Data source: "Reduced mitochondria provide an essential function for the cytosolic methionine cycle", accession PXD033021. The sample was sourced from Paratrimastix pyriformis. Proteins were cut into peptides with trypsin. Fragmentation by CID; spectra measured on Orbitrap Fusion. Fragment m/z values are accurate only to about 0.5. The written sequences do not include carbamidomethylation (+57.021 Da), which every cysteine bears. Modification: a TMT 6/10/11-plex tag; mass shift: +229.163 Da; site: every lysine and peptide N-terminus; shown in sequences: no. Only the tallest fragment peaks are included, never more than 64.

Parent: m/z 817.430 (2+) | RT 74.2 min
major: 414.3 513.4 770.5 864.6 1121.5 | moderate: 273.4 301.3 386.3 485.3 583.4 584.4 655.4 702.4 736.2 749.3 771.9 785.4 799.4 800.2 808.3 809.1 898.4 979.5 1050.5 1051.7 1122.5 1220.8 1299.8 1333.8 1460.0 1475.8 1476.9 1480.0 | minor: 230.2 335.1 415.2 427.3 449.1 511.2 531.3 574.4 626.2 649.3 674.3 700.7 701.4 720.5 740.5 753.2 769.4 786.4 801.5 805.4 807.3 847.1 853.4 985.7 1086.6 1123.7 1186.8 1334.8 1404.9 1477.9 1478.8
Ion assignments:
y2+: 335.1
y5+: 649.3
y8+: 864.6
y9+: 979.5
y10+: 1050.5
y11+: 1121.5
y13+: 1333.8
b1+: 301.3
b2+: 414.3
b3+: 513.4
b4+: 584.4
b5+: 655.4
b6+: 770.5
b8+: 898.4
b9+: 985.7
b11+: 1186.8
b12+: 1299.8
a1+: 273.4
a2+: 386.3
parent-H2O++: 808.3
b2+ isotope: 415.2
y10+ isotope: 1051.7
y11+ isotope: 1122.5
y13+ isotope: 1334.8
Possible peptides:
  ALVAADGASSNICR, firm, 99%
Mods: only the fixed ones | Chemical formula: C64[13C]4H117N20[15N]O23S | Matched intensity: 67% | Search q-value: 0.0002 | Protein match: Conditioned medium factor receptor 1 (PAPYR_8008, A0ABQ8UBP1) | Protein positions: 170-183 | Order not fixed by the main ion series: G7-A8, S10-N11, C13-R14